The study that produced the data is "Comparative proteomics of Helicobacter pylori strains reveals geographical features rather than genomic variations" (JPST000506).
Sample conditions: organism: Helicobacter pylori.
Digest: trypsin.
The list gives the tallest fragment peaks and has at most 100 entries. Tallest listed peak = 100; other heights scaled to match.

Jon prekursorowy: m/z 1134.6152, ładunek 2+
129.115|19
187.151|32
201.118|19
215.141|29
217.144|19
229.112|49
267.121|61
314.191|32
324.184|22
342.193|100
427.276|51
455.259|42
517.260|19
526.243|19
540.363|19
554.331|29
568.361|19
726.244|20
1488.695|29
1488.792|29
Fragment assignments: 342.193 is b3, 427.276 is a4, 455.259 is b4, 314.191 is a3, 554.331 is internal-PMILV, 1488.792 is y13, 324.184 is b3-18, 129.115 is Imm-R, 540.363 is a5, 568.361 is b5
Top candidate: IPMILVLGNEEVETEILSIR
Conf.: tentative, 60%